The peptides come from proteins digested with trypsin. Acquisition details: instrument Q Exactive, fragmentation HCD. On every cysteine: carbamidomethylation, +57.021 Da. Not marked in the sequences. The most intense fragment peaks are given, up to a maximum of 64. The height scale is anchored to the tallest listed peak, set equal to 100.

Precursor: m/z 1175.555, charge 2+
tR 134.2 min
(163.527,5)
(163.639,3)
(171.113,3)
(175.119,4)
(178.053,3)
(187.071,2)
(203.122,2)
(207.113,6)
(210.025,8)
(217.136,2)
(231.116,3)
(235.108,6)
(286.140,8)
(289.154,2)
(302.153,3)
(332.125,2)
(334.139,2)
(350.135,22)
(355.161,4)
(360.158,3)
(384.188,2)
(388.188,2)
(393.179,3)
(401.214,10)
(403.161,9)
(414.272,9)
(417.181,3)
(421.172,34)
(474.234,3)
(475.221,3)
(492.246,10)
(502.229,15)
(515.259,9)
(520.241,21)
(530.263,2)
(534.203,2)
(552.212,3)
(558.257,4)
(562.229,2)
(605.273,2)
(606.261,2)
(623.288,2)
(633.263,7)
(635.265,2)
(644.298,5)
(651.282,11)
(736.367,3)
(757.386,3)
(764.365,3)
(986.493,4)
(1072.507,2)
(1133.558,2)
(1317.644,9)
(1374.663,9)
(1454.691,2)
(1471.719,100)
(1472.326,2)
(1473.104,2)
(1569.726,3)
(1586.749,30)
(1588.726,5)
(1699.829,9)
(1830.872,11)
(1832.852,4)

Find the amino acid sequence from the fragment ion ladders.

The precursor, m/z 1175.555 with charge state 2+, has neutral mass 2349.095 Da.

Take water plus a proton (19.018) as the start and read the y series from the C-terminus:
y1 175.119: +156.101 = R
y3 401.214: +226.095 = perhaps E + P (order unknown)
y4 515.259: +114.045 = N
y5 644.298: +129.039 = E
y6 757.386: +113.088 = L/I
y8 986.493: +229.107 = perhaps Q + T (order unknown)
y9 1133.558: +147.065 = F
y11 1317.644: +184.086 = perhaps P + S (order unknown)
y12 1374.663: +57.019 = G
y13 1471.719: +97.056 = P
y14 1586.749: +115.030 = D
y15 1699.829: +113.080 = L/I
y16 1830.872: +131.043 = M
From the last y ion up to MH+: 519.23 = residues not identified by this step

The b series is read from the N-terminus and starts from a proton (1.007):
b2 235.108: +234.101 = perhaps A + Y, or F + S, or H + P (order unknown)
b3 350.135: +115.027 = D
b4 421.172: +71.037 = A
b5 520.241: +99.069 = V
b6 651.282: +131.041 = M
b7 764.365: +113.083 = L/I

Result: <234.101>DAVMLDPG<184.086>F<229.107>LEN<226.095>R, incomplete where a mass is shown. Read L as L or I.

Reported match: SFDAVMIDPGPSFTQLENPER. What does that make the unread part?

- SF: calculated 234.100, observed 234.101
- PS: calculated 184.085, observed 184.086
- TQ: calculated 229.106, observed 229.107
- PE: calculated 226.095, observed 226.095
Calculated mass 2349.095 Da; observed 2349.095 Da.

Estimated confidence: 99%
Fragment ions: 1471.719 -> y13; 421.172 -> b4; 1586.749 -> y14; 350.135 -> b3; 520.241 -> b5; 502.229 -> b5-H2O; 651.282 -> b6; 1830.872 -> y16; 401.214 -> y3; 492.246 -> a5; 1317.644 -> y11; 515.259 -> y4; 1374.663 -> y12; 1699.829 -> y15; 403.161 -> b4-H2O; 286.140 -> int DAV; 235.108 -> b2; 207.113 -> a2; 644.298 -> y5; 175.119 -> y1; 986.493 -> y8; 360.158 -> int MID; 417.181 -> int DAVM; 393.179 -> a4; 1569.726 -> y14-NH3; 231.116 -> int VM; 736.367 -> y13 2+; 171.113 -> int AV; 302.153 -> int AVM; 764.365 -> b7; 757.386 -> y6; 187.071 -> int DA; 1454.691 -> y13-NH3; 623.288 -> a6; 1133.558 -> y9; 334.139 -> int FDA; 332.125 -> b3-H2O; 384.188 -> y3-NH3; 203.122 -> int VM-CO